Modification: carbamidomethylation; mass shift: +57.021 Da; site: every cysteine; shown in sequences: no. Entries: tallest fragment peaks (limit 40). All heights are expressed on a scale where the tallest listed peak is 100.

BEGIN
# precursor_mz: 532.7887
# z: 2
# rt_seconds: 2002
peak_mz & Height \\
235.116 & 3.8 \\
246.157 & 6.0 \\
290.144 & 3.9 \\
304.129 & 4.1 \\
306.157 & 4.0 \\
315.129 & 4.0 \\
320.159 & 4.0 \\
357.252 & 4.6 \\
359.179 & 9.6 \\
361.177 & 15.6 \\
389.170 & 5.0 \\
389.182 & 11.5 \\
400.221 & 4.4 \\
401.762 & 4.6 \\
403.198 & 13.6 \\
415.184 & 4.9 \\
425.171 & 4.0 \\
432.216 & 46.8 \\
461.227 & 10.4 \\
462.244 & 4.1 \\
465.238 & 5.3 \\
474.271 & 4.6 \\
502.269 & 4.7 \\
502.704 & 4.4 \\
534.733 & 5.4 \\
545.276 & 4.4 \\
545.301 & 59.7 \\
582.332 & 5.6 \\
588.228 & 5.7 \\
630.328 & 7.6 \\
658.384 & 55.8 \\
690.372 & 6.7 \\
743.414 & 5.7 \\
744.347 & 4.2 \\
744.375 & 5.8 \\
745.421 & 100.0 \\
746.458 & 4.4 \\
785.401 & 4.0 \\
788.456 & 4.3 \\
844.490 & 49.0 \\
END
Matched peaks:
* 290.144 = y2
* 361.177 = y3
* 432.216 = y4
* 545.301 = y5
* 658.384 = y6
* 745.421 = y7
* 844.490 = y8
* 320.159 = b3
* 389.182 = b4-H2O
* 502.269 = b5-H2O
Sequence: GYVSLLAADR
Reliability: 99%
Not ruled out: none found
Precursor error: -3.2 ppm
Matched intensity: 68%
Bonds covered: 7 of 9
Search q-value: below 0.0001
Source protein: HerA helicase-related ATPase (CCNA_00088, A0A0H3C2P9)
Protein positions: 221-230
Precursor neutral mass: 1063.563 Da
Residues the ladder does not order: G1-Y2, D9-R10

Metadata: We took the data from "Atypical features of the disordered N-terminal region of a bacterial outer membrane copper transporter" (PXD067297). The specimen is from Caulobacter vibrioides NA1000. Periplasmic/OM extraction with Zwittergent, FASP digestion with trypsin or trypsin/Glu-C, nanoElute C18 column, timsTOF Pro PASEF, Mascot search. The sample: strain: NA1000; medium: PYE. The enzyme used for digestion was trypsin. The instrument used was timsTOF Pro.